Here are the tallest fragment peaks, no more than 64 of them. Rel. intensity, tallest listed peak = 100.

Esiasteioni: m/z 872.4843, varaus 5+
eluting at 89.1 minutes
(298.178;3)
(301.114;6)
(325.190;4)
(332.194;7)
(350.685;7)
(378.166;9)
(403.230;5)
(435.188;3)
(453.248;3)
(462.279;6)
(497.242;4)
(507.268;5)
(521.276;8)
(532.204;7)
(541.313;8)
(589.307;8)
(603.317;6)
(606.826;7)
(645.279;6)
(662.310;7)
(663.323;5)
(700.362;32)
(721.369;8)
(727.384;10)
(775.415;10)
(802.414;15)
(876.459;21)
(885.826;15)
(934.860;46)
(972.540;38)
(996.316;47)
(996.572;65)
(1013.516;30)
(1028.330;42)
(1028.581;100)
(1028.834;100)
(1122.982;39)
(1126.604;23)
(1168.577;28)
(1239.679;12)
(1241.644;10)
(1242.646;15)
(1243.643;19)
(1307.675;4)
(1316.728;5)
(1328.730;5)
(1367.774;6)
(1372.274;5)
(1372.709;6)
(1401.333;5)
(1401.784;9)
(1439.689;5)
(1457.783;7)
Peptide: TFEGNLTTKPINGAIFIFNPRTGQLFLKIIHTSVWAGQK (confidence 0.90)
Mods: none | Formula: C204H317N53O53 | Theoretical neutral mass: 4357.3739 Da | Precursor mass error: +2.6 ppm | Source protein: Pre-mRNA-processing-splicing factor 8 (Prpf8, Q99PV0) | Species: Mus musculus | Measured neutral mass: 4357.385 Da | Stretches of unproven order: T1-E3, N5-L6, T7-K9, P10-L27, S33-V34, G37-K39
Fragment annotation: {"y30+++": 1122.98, "y9": 1013.52, "y10": 1126.60, "y8": 876.46, "y11": 1239.68, "y7": 775.42, "b3": 378.17, "y5": 589.31, "y3": 332.19, "b6": 662.31, "b5-NH3": 532.20, "int. EGN": 301.11, "y12": 1367.77, "b6-NH3": 645.28, "y4": 403.23, "y9++": 507.27, "int. PIN": 325.19, "int. PINGA": 453.25, "b4": 435.19}

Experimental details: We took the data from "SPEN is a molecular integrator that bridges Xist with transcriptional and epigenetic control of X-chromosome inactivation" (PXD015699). The sample analysed here came from Mus musculus. Sample conditions: material: nuclear extract; extract: GFP-trap immunoprecipitate. Digestion was done with trypsin. Tandem mass spectra were obtained on Q Exactive HF-X by means of HCD fragmentation.